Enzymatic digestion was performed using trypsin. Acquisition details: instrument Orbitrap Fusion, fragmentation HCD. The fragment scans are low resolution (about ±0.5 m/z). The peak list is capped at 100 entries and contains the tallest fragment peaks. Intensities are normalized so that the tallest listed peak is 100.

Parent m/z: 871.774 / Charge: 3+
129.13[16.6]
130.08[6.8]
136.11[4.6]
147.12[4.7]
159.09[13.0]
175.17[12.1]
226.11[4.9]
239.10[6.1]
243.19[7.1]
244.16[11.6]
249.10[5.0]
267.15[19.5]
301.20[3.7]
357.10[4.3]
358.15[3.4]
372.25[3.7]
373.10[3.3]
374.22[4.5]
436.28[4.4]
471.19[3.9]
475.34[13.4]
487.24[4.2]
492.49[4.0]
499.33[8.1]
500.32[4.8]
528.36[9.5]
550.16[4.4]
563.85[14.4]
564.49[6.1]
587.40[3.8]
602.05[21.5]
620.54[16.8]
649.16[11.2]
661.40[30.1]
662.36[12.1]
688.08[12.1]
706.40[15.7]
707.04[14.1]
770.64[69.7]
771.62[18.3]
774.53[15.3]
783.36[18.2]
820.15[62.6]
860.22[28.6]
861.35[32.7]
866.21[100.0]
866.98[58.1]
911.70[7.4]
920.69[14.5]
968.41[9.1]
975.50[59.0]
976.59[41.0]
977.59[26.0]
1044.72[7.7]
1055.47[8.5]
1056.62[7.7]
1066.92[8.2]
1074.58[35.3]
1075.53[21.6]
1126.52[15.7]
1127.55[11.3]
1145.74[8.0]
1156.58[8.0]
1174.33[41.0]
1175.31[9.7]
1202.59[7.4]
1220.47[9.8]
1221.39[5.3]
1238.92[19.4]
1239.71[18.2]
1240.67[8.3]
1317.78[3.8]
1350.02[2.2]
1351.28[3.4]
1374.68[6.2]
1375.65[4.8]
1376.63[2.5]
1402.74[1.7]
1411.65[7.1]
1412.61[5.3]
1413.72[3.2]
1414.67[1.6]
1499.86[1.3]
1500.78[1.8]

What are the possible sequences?
HEGFERDLAALGDKVNSLGETAQR 99%

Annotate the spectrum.
175.17 -> y1, 374.22 -> y3, 475.34 -> y4, 661.40 -> y6, 774.53 -> y7, 861.35 -> y8, 975.50 -> y9, 1074.58 -> y10, 1202.59 -> y11, 602.05 -> y11 2+, 1317.78 -> y12, 1374.68 -> y13, 688.08 -> y13 2+, 1145.74 -> y21 2+, 1174.33 -> y22 2+, 783.36 -> y22 3+, 1238.92 -> y23 2+, 267.15 -> b2, 471.19 -> b4, 436.28 -> b7 2+, 1055.47 -> b9, 528.36 -> b9 2+, 1126.52 -> b10, 563.85 -> b10 2+, 620.54 -> b11 2+, 649.16 -> b12 2+, 1411.65 -> b13, 706.40 -> b13 2+, 770.64 -> b14 2+, 820.15 -> b15 2+, 1220.47 -> b23 2+, 587.40 -> y5-NH3, 249.10 -> b2-H2O, 239.10 -> a2, 920.69 -> b17 2+ or y18-H2O 2+, 662.36 -> y6 13C, 976.59 -> y9 13C, 1075.53 -> y10 13C, 1127.55 -> b10 13C, 1375.65 -> y13 13C, 1412.61 -> b13 13C

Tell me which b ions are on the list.
b2, b4, b7, b9, b10, b11, b12, b13, b14, b15 and b23.

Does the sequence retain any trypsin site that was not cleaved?
Missed cleavage count: 2; located after R6 and K14.

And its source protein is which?
Spectrin alpha chain, non-erythrocytic 1 (Sptan1, P16546), residues 1275 to 1298.

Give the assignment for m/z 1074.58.
That peak, m/z 1074.58, is y10: the last 10 residues (VNSLGETAQR), charge 1+.